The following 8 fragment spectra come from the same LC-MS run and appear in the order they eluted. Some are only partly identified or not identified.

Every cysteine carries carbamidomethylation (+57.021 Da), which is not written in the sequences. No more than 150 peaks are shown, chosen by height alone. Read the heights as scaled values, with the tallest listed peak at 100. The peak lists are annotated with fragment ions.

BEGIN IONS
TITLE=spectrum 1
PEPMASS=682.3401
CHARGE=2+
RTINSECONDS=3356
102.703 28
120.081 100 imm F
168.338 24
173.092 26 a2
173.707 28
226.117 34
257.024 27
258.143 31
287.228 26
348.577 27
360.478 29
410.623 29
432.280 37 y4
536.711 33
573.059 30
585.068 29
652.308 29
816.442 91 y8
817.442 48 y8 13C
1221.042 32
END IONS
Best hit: EAAFEPATDTAIK
Conf.: low, 60%
Runners-up: anything else [low, 40%]

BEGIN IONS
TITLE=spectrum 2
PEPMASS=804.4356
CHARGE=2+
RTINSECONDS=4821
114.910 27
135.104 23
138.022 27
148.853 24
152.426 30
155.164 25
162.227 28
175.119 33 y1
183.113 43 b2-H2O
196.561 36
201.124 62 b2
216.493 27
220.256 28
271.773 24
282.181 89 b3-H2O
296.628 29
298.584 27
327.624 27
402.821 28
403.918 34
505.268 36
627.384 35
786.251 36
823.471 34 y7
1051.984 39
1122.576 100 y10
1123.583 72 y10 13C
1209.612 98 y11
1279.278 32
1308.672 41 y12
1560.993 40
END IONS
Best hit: VTVVSPSDTVIYTAR
Conf.: high, 90%
Backbone bonds with an ion: 6 of 14
Residues the ladder does not order: V1-T2, P6-D8, T9-A14

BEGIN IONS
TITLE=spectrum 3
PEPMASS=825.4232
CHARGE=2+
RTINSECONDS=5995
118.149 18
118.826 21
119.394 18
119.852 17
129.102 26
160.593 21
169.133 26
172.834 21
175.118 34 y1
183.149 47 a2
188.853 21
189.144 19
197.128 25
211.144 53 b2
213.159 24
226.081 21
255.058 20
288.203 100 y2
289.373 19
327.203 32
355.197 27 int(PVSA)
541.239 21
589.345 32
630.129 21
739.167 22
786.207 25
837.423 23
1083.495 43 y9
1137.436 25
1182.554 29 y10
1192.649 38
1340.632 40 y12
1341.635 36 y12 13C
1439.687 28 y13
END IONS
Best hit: LPVSAVDDSYSLDIR
Conf.: high, 90%
Backbone bonds with an ion: 6 of 14
Residues the ladder does not order: L1-P2, S4-A5, D7-D13

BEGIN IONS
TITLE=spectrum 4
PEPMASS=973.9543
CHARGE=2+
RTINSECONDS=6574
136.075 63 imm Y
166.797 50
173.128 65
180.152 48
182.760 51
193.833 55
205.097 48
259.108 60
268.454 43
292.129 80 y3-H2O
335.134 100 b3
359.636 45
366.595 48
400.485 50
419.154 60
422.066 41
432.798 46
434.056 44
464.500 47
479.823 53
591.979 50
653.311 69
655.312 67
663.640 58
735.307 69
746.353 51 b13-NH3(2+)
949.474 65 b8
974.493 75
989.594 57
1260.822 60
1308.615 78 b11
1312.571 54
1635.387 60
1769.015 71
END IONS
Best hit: GNYEFKPITEETVEFGS
Conf.: low, 60%
Runners-up: anything else [low, 40%]

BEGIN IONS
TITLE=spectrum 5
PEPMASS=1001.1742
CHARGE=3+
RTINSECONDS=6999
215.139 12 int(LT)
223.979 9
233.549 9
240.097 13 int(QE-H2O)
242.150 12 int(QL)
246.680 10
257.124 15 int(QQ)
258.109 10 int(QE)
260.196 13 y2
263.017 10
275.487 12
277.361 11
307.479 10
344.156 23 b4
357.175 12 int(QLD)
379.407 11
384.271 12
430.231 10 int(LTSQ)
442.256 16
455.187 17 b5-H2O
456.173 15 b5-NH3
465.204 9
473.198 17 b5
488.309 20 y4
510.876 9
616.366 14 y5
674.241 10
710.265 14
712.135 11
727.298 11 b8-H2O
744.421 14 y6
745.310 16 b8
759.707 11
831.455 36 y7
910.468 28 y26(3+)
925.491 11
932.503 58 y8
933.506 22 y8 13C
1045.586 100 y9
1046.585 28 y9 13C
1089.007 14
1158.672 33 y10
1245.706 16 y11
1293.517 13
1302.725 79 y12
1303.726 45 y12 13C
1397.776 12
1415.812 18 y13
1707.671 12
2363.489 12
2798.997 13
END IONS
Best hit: GTNAESGQLDTAGQQQLGSILTSQQEVLK
Conf.: very high, 99%
Backbone bonds with an ion: 15 of 28
Residues the ladder does not order: G1-N3, S6-Q8, L9-Q16, E26-V27, L28-K29

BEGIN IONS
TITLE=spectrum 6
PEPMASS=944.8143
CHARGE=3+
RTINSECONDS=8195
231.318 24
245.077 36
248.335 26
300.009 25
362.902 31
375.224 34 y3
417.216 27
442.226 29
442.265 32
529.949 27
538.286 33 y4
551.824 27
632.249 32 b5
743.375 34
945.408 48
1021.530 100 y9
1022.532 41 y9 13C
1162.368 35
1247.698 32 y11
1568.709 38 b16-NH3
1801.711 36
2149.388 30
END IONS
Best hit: QCSQQVGAQVGTGGLNLLINNAAYLDK
Conf.: low, 60%
Runners-up: anything else [low, 40%]

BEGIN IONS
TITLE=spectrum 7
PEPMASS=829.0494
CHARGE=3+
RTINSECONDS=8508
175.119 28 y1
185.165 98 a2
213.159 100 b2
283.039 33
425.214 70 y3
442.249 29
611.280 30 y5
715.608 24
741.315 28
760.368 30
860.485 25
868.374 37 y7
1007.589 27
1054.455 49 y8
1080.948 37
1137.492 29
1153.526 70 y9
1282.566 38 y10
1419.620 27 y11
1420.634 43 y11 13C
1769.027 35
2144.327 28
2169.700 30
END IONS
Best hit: VLIFDDSFEHEVWQEADSYR
Conf.: high, 90%
Backbone bonds with an ion: 9 of 19
Residues the ladder does not order: V1-L2, I3-E9, Q14-E15, A16-D17, S18-Y19

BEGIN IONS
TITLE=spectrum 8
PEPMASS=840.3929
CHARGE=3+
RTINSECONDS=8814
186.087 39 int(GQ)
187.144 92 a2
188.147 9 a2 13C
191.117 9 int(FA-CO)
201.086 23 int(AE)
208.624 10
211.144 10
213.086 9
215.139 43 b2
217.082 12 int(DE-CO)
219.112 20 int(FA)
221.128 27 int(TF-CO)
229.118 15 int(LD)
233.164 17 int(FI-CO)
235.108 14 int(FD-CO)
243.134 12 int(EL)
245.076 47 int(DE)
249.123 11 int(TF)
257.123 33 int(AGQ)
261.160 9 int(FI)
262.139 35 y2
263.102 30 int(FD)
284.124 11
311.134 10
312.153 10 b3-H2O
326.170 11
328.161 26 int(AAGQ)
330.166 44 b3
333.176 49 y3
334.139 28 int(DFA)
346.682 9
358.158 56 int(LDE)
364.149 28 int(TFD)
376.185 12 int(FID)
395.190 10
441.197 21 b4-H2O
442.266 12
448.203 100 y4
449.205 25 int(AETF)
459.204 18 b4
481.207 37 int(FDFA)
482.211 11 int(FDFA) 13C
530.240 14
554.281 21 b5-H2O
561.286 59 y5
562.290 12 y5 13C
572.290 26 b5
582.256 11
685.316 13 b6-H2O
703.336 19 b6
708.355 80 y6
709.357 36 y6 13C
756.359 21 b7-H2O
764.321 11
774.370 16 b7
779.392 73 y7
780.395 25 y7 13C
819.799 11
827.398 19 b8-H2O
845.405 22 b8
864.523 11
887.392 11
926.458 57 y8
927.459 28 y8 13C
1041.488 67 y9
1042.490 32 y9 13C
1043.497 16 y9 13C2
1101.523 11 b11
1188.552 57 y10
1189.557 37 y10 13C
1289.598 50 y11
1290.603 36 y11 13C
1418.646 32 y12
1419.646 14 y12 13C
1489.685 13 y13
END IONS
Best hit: TLDELMAAGQAETFDFAFIDADK
Conf.: very high, 99%
Backbone bonds with an ion: 19 of 22
Residues the ladder does not order: T1-L2, G9-Q10, D22-K23

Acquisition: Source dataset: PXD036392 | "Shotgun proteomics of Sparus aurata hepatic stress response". Material from Sparus aurata was analysed. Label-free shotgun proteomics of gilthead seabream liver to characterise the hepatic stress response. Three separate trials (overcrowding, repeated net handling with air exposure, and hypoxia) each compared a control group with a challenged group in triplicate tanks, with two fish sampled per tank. The sample was digested using trypsin. The instrument in this experiment was Q Exactive.